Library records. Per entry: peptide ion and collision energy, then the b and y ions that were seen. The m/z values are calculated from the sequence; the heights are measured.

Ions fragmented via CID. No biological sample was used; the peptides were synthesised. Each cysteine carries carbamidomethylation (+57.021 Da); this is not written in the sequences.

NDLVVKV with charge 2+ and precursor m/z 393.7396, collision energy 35
```text
productMz 118.086; RelativeIntensity 0.13; assignment y1
productMz 230.077; RelativeIntensity 0.56; assignment b2
productMz 246.181; RelativeIntensity 0.46; assignment y2
productMz 279.205; RelativeIntensity 0.03; assignment y5^2
productMz 335.200; RelativeIntensity 0.68; assignment b6^2
productMz 336.718; RelativeIntensity 0.02; assignment y6^2
productMz 343.161; RelativeIntensity 0.79; assignment b3
productMz 345.250; RelativeIntensity 0.84; assignment y3
productMz 442.230; RelativeIntensity 0.68; assignment b4
productMz 444.318; RelativeIntensity 1.00; assignment y4
productMz 541.298; RelativeIntensity 0.71; assignment b5
productMz 557.402; RelativeIntensity 0.99; assignment y5
productMz 669.393; RelativeIntensity 0.60; assignment b6
productMz 672.429; RelativeIntensity 0.06; assignment y6
```

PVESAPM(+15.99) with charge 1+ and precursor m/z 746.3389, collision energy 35
```text
productMz 263.106; RelativeIntensity 1.00; assignment y2
productMz 326.171; RelativeIntensity 0.36; assignment b3
productMz 334.143; RelativeIntensity 0.10; assignment y3
productMz 413.203; RelativeIntensity 0.08; assignment b4
productMz 421.175; RelativeIntensity 0.11; assignment y4
productMz 484.240; RelativeIntensity 0.96; assignment b5
productMz 550.218; RelativeIntensity 0.04; assignment y5
productMz 581.293; RelativeIntensity 0.14; assignment b6
```

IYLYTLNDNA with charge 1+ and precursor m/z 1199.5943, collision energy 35
```text
productMz 390.239; RelativeIntensity 0.03; assignment b3
productMz 433.168; RelativeIntensity 0.07; assignment y4
productMz 546.252; RelativeIntensity 0.21; assignment y5
productMz 553.302; RelativeIntensity 0.02; assignment b4
productMz 647.299; RelativeIntensity 0.54; assignment y6
productMz 654.350; RelativeIntensity 0.26; assignment b5
productMz 767.434; RelativeIntensity 0.81; assignment b6
productMz 810.363; RelativeIntensity 0.50; assignment y7
productMz 881.477; RelativeIntensity 0.31; assignment b7
productMz 923.447; RelativeIntensity 0.41; assignment y8
productMz 996.504; RelativeIntensity 1.00; assignment b8
productMz 1086.510; RelativeIntensity 0.02; assignment y9
productMz 1110.547; RelativeIntensity 0.73; assignment b9
```

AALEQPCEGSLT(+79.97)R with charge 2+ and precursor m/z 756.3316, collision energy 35
```text
productMz 256.166; RelativeIntensity 0.05; assignment b3
productMz 356.133; RelativeIntensity 0.02; assignment y2
productMz 371.660; RelativeIntensity 0.12; assignment y6^2
productMz 385.208; RelativeIntensity 0.24; assignment b4
productMz 451.676; RelativeIntensity 0.02; assignment y7^2
productMz 469.217; RelativeIntensity 0.05; assignment y3
productMz 500.202; RelativeIntensity 0.07; assignment y8^2
productMz 513.267; RelativeIntensity 0.35; assignment b5
productMz 556.249; RelativeIntensity 0.22; assignment y4
productMz 564.231; RelativeIntensity 0.09; assignment y9^2
productMz 610.320; RelativeIntensity 0.13; assignment b6
productMz 613.271; RelativeIntensity 0.13; assignment y5
productMz 628.753; RelativeIntensity 0.12; assignment y10^2
productMz 685.294; RelativeIntensity 0.34; assignment y11^2
productMz 742.313; RelativeIntensity 0.07; assignment y6
productMz 770.350; RelativeIntensity 0.02; assignment b7
productMz 899.393; RelativeIntensity 0.09; assignment b8
productMz 902.344; RelativeIntensity 0.10; assignment y7
productMz 956.414; RelativeIntensity 0.02; assignment b9
productMz 999.397; RelativeIntensity 1.00; assignment y8
productMz 1043.446; RelativeIntensity 0.02; assignment b10
productMz 1127.455; RelativeIntensity 0.06; assignment y9
productMz 1156.530; RelativeIntensity 0.01; assignment b11
productMz 1256.498; RelativeIntensity 0.03; assignment y10
productMz 1337.544; RelativeIntensity 0.01; assignment b12
```

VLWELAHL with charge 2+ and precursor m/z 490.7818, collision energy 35
```text
productMz 213.160; RelativeIntensity 0.31; assignment b2
productMz 269.161; RelativeIntensity 0.04; assignment y2
productMz 340.198; RelativeIntensity 0.08; assignment y3
productMz 384.706; RelativeIntensity 0.25; assignment y6^2
productMz 399.239; RelativeIntensity 0.07; assignment b3
productMz 425.235; RelativeIntensity 0.06; assignment b7^2
productMz 441.248; RelativeIntensity 0.03; assignment y7^2
productMz 453.282; RelativeIntensity 0.09; assignment y4
productMz 528.282; RelativeIntensity 0.05; assignment b4
productMz 582.325; RelativeIntensity 0.14; assignment y5
productMz 641.366; RelativeIntensity 0.05; assignment b5
productMz 712.403; RelativeIntensity 0.04; assignment b6
productMz 768.404; RelativeIntensity 1.00; assignment y6
productMz 849.462; RelativeIntensity 0.01; assignment b7
productMz 881.488; RelativeIntensity 0.03; assignment y7
```

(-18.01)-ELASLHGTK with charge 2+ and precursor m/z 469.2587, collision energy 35
```text
productMz 147.113; RelativeIntensity 0.09; assignment y1
productMz 221.624; RelativeIntensity 0.05; assignment y4^2
productMz 225.123; RelativeIntensity 0.08; assignment b2
productMz 248.160; RelativeIntensity 0.08; assignment y2
productMz 278.166; RelativeIntensity 0.06; assignment y5^2
productMz 296.160; RelativeIntensity 0.17; assignment b3
productMz 305.182; RelativeIntensity 0.85; assignment y3
productMz 317.171; RelativeIntensity 0.01; assignment b6^2
productMz 321.682; RelativeIntensity 0.38; assignment y6^2
productMz 357.201; RelativeIntensity 0.59; assignment y7^2
productMz 383.193; RelativeIntensity 0.41; assignment b4
productMz 396.206; RelativeIntensity 0.01; assignment b8^2
productMz 413.743; RelativeIntensity 0.03; assignment y8^2
productMz 442.241; RelativeIntensity 1.00; assignment y4
productMz 496.277; RelativeIntensity 0.07; assignment b5
productMz 555.325; RelativeIntensity 0.52; assignment y5
productMz 633.336; RelativeIntensity 0.60; assignment b6
productMz 642.357; RelativeIntensity 0.56; assignment y6
productMz 690.357; RelativeIntensity 0.15; assignment b7
productMz 713.394; RelativeIntensity 0.17; assignment y7
productMz 791.405; RelativeIntensity 0.30; assignment b8
```

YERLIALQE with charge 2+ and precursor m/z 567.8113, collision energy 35
```text
productMz 276.119; RelativeIntensity 0.35; assignment y2
productMz 293.113; RelativeIntensity 0.04; assignment b2
productMz 338.195; RelativeIntensity 0.01; assignment b5^2
productMz 373.713; RelativeIntensity 0.03; assignment b6^2
productMz 389.203; RelativeIntensity 0.17; assignment y3
productMz 421.758; RelativeIntensity 0.02; assignment y7^2
productMz 430.255; RelativeIntensity 0.15; assignment b7^2
productMz 449.214; RelativeIntensity 0.09; assignment b3
productMz 460.240; RelativeIntensity 0.40; assignment y4
productMz 486.280; RelativeIntensity 0.30; assignment y8^2
productMz 494.285; RelativeIntensity 0.73; assignment b8^2
productMz 562.298; RelativeIntensity 0.02; assignment b4
productMz 573.324; RelativeIntensity 0.01; assignment y5
productMz 675.382; RelativeIntensity 0.94; assignment b5
productMz 686.408; RelativeIntensity 0.08; assignment y6
productMz 746.420; RelativeIntensity 0.51; assignment b6
productMz 842.509; RelativeIntensity 0.15; assignment y7
productMz 859.504; RelativeIntensity 1.00; assignment b7
productMz 971.552; RelativeIntensity 0.01; assignment y8
productMz 987.562; RelativeIntensity 0.40; assignment b8
```